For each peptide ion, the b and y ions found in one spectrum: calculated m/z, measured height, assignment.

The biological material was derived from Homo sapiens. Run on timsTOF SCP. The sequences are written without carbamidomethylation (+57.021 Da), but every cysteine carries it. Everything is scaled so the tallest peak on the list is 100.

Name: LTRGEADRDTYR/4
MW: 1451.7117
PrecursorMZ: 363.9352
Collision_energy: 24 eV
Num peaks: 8
338.182 86 y2
355.683 91 y5++
428.262 73 b4
439.230 81 y3
448.715 67 y7++
513.236 83 y8++
541.747 83 y9++
554.257 100 y4

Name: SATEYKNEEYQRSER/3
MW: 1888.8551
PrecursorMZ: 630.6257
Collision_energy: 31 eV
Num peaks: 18
260.124 20 b3
304.162 15 y2
389.167 50 b4
391.194 16 y3
419.712 31 y6++
462.209 22 b8++
484.233 30 y7++
547.295 20 y4
548.755 15 y8++
605.776 53 y9++
608.262 23 b10++
669.823 22 y10++
751.355 100 y11++
815.876 78 y12++
858.379 4 b14++
866.400 30 y13++
901.919 17 y14++
1052.453 19 b9

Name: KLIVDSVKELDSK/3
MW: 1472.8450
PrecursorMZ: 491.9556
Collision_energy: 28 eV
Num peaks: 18
234.145 17 y2
349.172 48 y3
355.270 30 b3
442.284 83 b8++
453.251 68 y8++
462.256 48 y4
510.764 50 y9++
560.298 100 y10++
569.366 46 b5
591.298 48 y5
616.840 39 y11++
620.861 54 b11++
656.398 41 b6
673.382 34 y12++
719.393 27 y6
818.462 57 y7
905.494 52 y8
1119.589 39 y10

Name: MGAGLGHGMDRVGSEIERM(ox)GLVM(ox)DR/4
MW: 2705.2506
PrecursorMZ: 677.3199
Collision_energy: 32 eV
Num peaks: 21
260.106 64 b3
290.146 73 y2
317.128 74 b4
341.160 67 b8++
427.199 49 y7++
430.212 100 b5
437.181 31 y3
536.250 61 y4
624.292 46 b7
626.313 70 y10++
649.334 50 y5
681.314 40 b8
706.355 15 y6
728.327 51 b15++
734.350 85 y12++
762.861 52 y13++
812.354 62 b9
853.391 81 y7
927.441 54 b18++
947.959 11 y16++
1524.714 57 y13

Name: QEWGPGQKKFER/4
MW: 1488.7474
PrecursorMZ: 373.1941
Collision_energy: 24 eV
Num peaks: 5
304.162 60 y2
446.754 100 y7++
451.230 60 y3
579.325 46 y4
835.478 23 y6

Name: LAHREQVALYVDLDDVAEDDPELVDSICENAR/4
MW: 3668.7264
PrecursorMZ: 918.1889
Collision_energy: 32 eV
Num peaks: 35
360.199 37 y3
368.198 100 b6++
381.682 96 y6++
417.733 24 b7++
453.251 56 b8++
482.711 70 y8++
489.242 30 y4
509.793 58 b9++
532.245 54 y9++
588.788 54 y10++
591.325 82 b10++
607.331 75 b5
640.859 60 b11++
649.272 56 y5
698.373 51 b12++
701.835 57 y12++
735.390 24 b6
754.915 62 b13++
762.356 18 y6
812.428 60 b14++
816.862 22 y14++
834.458 59 b7
849.388 51 y7
869.942 48 b15++
905.495 27 b8
919.476 42 b16++
964.415 47 y8
966.436 34 y17++
1018.579 30 b9
1019.516 55 b18++
1063.484 10 y9
1077.029 25 b19++
1134.543 41 b20++
1176.568 18 y10
1247.590 52 b22++

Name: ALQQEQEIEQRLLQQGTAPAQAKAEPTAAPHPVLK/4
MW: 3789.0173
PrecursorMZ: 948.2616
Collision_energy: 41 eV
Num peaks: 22
260.197 51 y2
313.187 55 b3
381.237 33 y7++
441.246 83 b4
456.318 41 y4
515.806 45 y10++
570.288 40 b5
593.377 31 y5
677.341 49 b11++
679.893 38 y13++
690.430 56 y6
698.347 54 b6
733.884 100 b12++
827.389 40 b7
854.455 100 b14++
863.486 8 y17++
899.005 89 y18++
918.484 53 b15++
949.528 74 y19++
1030.604 41 y10
1069.516 8 b9
1106.098 43 y22++